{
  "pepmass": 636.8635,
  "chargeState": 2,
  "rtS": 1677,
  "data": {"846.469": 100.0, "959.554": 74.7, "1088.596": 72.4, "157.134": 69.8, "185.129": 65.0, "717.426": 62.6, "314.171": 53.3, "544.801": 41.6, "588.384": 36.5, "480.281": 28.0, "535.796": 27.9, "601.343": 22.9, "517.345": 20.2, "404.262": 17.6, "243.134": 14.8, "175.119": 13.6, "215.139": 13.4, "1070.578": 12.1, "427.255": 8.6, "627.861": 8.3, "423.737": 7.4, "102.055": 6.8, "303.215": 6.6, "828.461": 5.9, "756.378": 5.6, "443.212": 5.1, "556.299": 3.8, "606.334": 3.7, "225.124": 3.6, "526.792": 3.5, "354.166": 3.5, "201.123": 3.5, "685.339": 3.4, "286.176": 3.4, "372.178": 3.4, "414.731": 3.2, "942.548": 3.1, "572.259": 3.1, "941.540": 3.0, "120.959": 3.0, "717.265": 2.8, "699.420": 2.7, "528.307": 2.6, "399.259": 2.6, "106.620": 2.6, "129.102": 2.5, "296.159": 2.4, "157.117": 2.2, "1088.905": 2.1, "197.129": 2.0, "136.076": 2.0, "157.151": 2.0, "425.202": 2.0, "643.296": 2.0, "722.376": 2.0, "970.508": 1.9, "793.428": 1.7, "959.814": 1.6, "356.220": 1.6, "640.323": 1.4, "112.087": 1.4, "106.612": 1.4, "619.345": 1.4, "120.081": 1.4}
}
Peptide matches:
#1 ALELEEALTKR	99%
PTMs: none
Explained intensity: 95%
Cleavages seen: 10 of 10
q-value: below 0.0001
Species: Cellulophaga lytica
Precursor neutral mass: 1271.712 Da
Fragment annotation: 102.055 immonium E, 112.087 immonium R-NH3, 157.134 a2, 175.119 y1, 185.129 b2, 197.129 int LT-H2O, 215.139 int LT, 225.124 int LE-H2O, 243.134 int LE, 286.176 a3, 296.159 b3-H2O, 303.215 y2, 314.171 b3, 354.166 int ELE-H2O, 356.220 int LEL, 372.178 int ELE, 399.259 a4, 404.262 y3, 414.731 y7-H2O^2, 423.737 y7^2, 427.255 b4, 443.212 int LEEA, 480.281 y8^2, 517.345 y4, 528.307 a5, 535.796 y9-H2O^2, 544.801 y9^2, 556.299 b5, 588.384 y5, 601.343 y10^2, 627.861 prec-H2O^2, 685.339 b6, 699.420 y6-H2O, 717.426 y6, 756.378 b7, 828.461 y7-H2O, 846.469 y7, 941.540 y8-H2O, 942.548 y8-H2O isotope, 959.554 y8, 970.508 b9, 1070.578 y9-H2O, 1088.596 y9

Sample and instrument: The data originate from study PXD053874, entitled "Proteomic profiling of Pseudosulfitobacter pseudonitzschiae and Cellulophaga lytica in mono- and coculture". Species in the dataset: Cellulophaga lytica and Pseudosulfitobacter pseudonitzschiae. Experimental condition: material: cells from agar colonies; medium: RMAR agar (1.2% agar). Protease used: trypsin. Instrument: Orbitrap Exploris 480 (fragmentation by HCD).